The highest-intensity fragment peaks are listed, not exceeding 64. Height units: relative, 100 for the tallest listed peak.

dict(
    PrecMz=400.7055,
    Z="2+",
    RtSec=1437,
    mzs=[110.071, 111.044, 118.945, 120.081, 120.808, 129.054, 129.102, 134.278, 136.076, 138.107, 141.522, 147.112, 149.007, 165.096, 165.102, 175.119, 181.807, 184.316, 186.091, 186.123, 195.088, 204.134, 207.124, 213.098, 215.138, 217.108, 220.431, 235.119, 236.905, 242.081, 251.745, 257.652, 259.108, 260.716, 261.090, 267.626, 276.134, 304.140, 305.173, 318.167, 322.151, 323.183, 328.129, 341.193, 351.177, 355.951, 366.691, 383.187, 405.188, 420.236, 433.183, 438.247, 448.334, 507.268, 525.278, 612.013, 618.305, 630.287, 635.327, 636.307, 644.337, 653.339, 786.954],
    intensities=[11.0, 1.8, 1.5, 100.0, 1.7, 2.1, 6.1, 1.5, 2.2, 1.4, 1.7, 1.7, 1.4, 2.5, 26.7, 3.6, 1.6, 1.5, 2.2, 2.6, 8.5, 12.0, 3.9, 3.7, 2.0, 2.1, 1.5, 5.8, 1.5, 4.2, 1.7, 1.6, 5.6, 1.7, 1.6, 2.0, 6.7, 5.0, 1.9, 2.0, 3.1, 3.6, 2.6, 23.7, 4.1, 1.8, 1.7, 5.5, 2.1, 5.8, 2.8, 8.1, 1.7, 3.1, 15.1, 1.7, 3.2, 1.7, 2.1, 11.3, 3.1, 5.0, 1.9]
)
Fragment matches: imm(H) 110.071; imm(F) 120.081; y_1-H2O 129.102; y_1 147.112; y_2-H2O 186.123; internal HG 195.088; y_2 204.134; internal PH-CO 207.124; internal PH 235.119; b_2-NH3 259.108; b_2 276.134; internal SPH-H2O 304.140; y_6-H2O 2+ 318.167; internal SPH 322.151; y_3-H2O 323.183; y_3 341.193; y_4-H2O 420.236; y_4 438.247; y_5-H2O 507.268; y_5 525.278; y_6-H2O 635.327; y_6-NH3 636.307; y_6 653.339
Possible peptides:
- FQSPHGK | almost certain
Mods: none
Elemental formula: C36H53N11O10
Precursor mass error: -1.5 ppm
Explained intensity: 69%
Bonds covered: 6 of 6
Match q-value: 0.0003
Species: Bos taurus
Precursor neutral mass: 799.396 Da
Specificity: one end was not made by the enzyme

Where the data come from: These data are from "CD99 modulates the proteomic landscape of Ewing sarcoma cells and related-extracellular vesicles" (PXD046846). The sample comes from Homo sapiens. Sample conditions: strain: TC-71; material: extracellular vesicles from cell culture medium; health: Ewing sarcoma; medium: IMDM with 10% vesicle-depleted fetal bovine serum; time: 24 h conditioning; extract: RIPA lysate, tryptic digest. The proteins underwent trypsin digestion. Source instrument: Q Exactive.